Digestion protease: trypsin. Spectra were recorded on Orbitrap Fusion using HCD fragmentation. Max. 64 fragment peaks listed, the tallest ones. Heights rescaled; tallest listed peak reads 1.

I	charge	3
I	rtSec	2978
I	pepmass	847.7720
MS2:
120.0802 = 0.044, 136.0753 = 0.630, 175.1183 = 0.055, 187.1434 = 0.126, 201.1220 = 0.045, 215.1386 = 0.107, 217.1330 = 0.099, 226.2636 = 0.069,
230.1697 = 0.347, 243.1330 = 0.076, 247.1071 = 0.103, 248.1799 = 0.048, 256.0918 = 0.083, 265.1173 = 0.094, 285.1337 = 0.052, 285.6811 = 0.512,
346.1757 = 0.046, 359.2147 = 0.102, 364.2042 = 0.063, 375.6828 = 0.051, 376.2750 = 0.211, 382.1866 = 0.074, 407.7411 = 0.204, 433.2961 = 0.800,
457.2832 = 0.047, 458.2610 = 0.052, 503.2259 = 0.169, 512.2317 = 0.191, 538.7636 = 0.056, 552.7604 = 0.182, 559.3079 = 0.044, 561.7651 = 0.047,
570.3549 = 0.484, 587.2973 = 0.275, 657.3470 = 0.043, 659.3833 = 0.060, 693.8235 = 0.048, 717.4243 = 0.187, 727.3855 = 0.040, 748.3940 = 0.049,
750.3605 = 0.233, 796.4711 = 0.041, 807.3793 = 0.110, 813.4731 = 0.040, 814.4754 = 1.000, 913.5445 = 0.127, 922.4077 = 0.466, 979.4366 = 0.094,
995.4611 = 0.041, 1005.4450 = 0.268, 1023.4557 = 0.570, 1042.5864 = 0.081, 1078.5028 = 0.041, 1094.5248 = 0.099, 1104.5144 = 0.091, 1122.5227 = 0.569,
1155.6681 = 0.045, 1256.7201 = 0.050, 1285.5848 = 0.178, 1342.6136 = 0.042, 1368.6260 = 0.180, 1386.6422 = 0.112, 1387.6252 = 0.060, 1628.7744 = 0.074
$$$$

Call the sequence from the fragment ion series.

The neutral mass of the precursor (m/z 847.7720, 3+) is 2540.294 Da.

Starting from water plus a proton (19.018), the y series reads from the C-terminus:
y1 376.2750: +357.2572 = K(+229.16)
y2 433.2961: +57.0211 = G
y3 570.3549: +137.0588 = H
y4 717.4243: +147.0694 = F
y5 814.4754: +97.0511 = P
y6 913.5445: +99.0691 = V
y7 1042.5864: +129.0419 = E
y8 1155.6681: +113.0817 = L/I
y9 1256.7201: +101.0520 = T
Last y ion to whole peptide (MH+): 1284.58 = a gap (residues unknown)

b ions, from the N-terminus, starting at a proton (1.007):
b? 587.2973: +586.2900 = a gap (residues unknown)
b? 750.3605: +163.0632 = Y
b? 807.3793: +57.0188 = G
b? 922.4077: +115.0284 = D
b? 1023.4557: +101.0480 = T
b? 1122.5227: +99.0670 = V
b? 1285.5848: +163.0621 = Y
b? 1386.6422: +101.0574 = T
b? 1628.7744: +242.1322 = a gap (could be E + L/I, in either order)

Sequence with mass gaps: (586.2900 Da)YGDTVYTLEVPFHGK[TMT6plex]. L = Leu or Ile.

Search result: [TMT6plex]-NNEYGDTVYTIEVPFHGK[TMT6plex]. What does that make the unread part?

586.2900: [TMT6plex]-NNE, 586.291 by calculation
Its calculated mass is 2540.295 Da, and the precursor gives 2540.294.

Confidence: very strong
Peak labels:
m/z 120.0802: Imm-F
m/z 136.0753: Imm-Y
m/z 187.1434: int. TI-CO
m/z 201.1220: int. TV
m/z 215.1386: int. TI
m/z 230.1697: tag ion
m/z 243.1330: int. IE
m/z 247.1071: int. YT-H2O
m/z 265.1173: int. YT
m/z 285.1337: int. FH
m/z 285.6811: y3++
m/z 359.2147: y4++
m/z 376.2750: y1
m/z 382.1866: int. PFH
m/z 407.7411: y5++
m/z 433.2961: y2
m/z 559.3079: a3
m/z 570.3549: y3
m/z 587.2973: b3
m/z 717.4243: y4
m/z 750.3605: b4
m/z 807.3793: b5
m/z 814.4754: y5
m/z 913.5445: y6
m/z 922.4077: b6
m/z 995.4611: a7
m/z 1005.4450: b7-H2O
m/z 1023.4557: b7
m/z 1042.5864: y7
m/z 1094.5248: a8
m/z 1104.5144: b8-H2O
m/z 1122.5227: b8
m/z 1155.6681: y8
m/z 1256.7201: y9
m/z 1285.5848: b9
m/z 1368.6260: b10-H2O
m/z 1386.6422: b10
m/z 1628.7744: b12